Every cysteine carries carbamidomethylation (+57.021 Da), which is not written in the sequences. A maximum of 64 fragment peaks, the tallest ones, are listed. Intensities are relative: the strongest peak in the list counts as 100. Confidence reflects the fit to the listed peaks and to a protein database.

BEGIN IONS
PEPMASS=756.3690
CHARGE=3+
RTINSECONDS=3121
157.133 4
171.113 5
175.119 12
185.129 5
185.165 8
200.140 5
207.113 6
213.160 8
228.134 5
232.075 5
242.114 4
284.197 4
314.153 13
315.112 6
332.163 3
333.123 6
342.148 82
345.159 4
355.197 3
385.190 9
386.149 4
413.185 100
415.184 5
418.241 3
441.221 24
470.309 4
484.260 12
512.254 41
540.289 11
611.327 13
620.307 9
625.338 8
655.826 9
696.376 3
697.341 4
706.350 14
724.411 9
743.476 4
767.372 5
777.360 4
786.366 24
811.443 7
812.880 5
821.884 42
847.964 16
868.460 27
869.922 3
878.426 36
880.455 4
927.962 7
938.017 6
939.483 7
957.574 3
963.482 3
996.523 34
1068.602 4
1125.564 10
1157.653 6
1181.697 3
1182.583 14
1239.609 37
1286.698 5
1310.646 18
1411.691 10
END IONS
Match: [Gln->pyro-Glu]-QMVAVIACTAGGEGAGSLAVHER, probability 0.99
Modified residues: cyclisation to pyroglutamate on the N-terminus; Formula: C94H155N29O32S2; Calculated mass: 2266.0834 Da; Share of listed intensity explained: 87%; Bond coverage: 18 of 22; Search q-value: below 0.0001; From protein: N-acetyltransferase family protein (pat, Q0K5S7); Taxon: Cupriavidus necator; Neutral mass: 2266.085 Da
Assigned peaks: 175.12 is y1 +R, 441.22 is y3 +HE, 540.29 is y4 +V, 611.33 is y5 +A, 724.41 is y6 +L, 811.44 is y7 +S, 868.46 is y8 +G, 996.52 is y10 +GA, 1125.56 is y11 +E, 1182.58 is y12 +G, 1239.61 is y13 +G, 620.31 is y13++, 1310.65 is y14 +A, 655.83 is y14++, 1411.69 is y15 +T, 706.35 is y15++, 786.37 is y16++ +C, 821.88 is y17++ +A, 878.43 is y18++ +I, 927.96 is y19++ +V, 963.48 is y20++ +A, 342.15 is b3 +[Gln->pyro-Glu]-QMV, 413.19 is b4 +A, 512.25 is b5 +V, 625.34 is b6 +I, 696.38 is b7 +A, 697.34 is y15-H2O++, 777.36 is y16-H2O++, 812.88 is y17-H2O++, 314.15 is a3, 385.19 is a4, 484.26 is a5, 157.13 is internal IA-CO, 171.11 is internal VA, 185.13 is internal IA, 185.17 is internal VI-CO, 213.16 is internal VI, 232.08 is internal AC, 284.20 is internal AVI, 315.11 is internal ACT-H2O, 333.12 is internal ACT, 345.16 is internal IAC

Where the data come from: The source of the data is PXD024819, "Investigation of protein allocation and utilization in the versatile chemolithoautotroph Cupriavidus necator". The sample was taken from Cupriavidus necator H16. Recorded for this sample: strain: H16 (DSM 428); genome: GCA_000009285.2; material: whole cells; setting: chemostat steady state; medium: minimal medium, ammonium limitation (fructose carbon source); dilution rate: 0.20 per hour. Peptides were generated by digestion with trypsin. The spectra come from Q Exactive HF, and fragmentation was by HCD.